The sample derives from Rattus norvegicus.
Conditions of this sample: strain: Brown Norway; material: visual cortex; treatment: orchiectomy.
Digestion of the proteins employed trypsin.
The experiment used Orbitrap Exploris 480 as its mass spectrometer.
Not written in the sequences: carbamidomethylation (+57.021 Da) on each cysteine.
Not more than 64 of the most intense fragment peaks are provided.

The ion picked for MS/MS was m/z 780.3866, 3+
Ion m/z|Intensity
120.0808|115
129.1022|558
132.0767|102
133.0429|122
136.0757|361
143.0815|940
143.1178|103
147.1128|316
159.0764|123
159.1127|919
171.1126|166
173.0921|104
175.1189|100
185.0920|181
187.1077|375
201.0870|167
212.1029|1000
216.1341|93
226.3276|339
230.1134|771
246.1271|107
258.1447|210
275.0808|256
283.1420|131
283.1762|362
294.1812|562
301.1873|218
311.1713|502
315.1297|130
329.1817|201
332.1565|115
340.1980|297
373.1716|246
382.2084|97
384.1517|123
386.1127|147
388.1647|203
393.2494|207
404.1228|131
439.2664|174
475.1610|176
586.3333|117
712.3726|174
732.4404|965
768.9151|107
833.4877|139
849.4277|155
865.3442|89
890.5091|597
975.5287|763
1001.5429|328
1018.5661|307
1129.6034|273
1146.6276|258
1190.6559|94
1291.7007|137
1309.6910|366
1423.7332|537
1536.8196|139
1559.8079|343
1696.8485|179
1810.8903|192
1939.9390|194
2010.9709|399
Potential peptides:
#1 AASVAENCINYQQGTPNKVFK (0.99)
Elemental formula: C101H159N29O33S
Precursor error: +0.2 ppm
Share of listed intensity explained: 81%
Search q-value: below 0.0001
Observed mass: 2338.138 Da
Residues the ladder does not order: P16-K18
Identified fragments:
y1	147.1128
y2	294.1812
y3	393.2494
y6	732.4404
y7	833.4877
y8	890.5091
y9	1018.5661
y10	1146.6276
y11	1309.6910
y12	1423.7332
y12++	712.3726
y13	1536.8196
y13++	768.9151
y14	1696.8485
y15	1810.8903
y16	1939.9390
y17	2010.9709
b2	143.0815
b3	230.1134
b4	329.1817
y1-H2O	129.1022
y9-NH3	1001.5429
y10-NH3	1129.6034
b3-H2O	212.1029
b4-H2O	311.1713
b5-H2O	382.2084
a4	301.1873
internal VA-CO	143.1178
internal AS	159.0764
internal SV-CO	159.1127
internal VA	171.1126
internal AE-CO	173.0921
internal SV	187.1077
internal AE	201.0870
internal ASV	258.1447
internal NC	275.0808
internal AEN	315.1297
internal PNK	340.1980
internal ENC-H2O	386.1127
internal NCI	388.1647
internal ENC	404.1228
internal PNKV	439.2664
internal AENC	475.1610
internal PNKVF	586.3333
F immonium	120.0808
C(cam) immonium	133.0429
Y immonium	136.0757